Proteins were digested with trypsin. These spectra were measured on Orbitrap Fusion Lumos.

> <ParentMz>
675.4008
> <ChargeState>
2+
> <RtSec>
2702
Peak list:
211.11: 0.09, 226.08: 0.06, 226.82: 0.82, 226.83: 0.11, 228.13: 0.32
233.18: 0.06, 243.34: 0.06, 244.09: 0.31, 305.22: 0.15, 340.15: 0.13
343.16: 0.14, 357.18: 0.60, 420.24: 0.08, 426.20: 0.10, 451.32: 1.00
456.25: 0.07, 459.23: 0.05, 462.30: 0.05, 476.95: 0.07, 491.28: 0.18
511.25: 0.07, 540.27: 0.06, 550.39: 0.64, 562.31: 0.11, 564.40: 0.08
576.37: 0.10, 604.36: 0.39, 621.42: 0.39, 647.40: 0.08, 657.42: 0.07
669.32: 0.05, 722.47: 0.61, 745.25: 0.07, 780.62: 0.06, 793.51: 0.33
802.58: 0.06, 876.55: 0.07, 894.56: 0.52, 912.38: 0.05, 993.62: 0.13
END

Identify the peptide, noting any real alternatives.
INEVTATAVK[TMTpro] (confidence 99%)

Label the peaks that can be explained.
b2-NH3: 211.11
int NE-H2O: 226.08
b2: 228.13
int NE: 244.09
intact tag: 305.22
b3-NH3: 340.15
int NEV: 343.16
b3: 357.18
y1: 451.32
b4: 456.25
b5-NH3: 540.27
y2: 550.39
y3: 621.42
y4: 722.47
y5: 793.51
y6-H2O: 876.55
y6: 894.56
y7: 993.62

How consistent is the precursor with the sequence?
By calculation the m/z is 675.4016, which means an error of -1.2 ppm.

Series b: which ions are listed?
b2, b3 and b4.

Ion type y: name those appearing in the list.
y1, y2, y3, y4, y5, y6 and y7.

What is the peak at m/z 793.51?
Peak at m/z 793.51, assigned y5: the last 5 residues (ATAVK), charge 1+.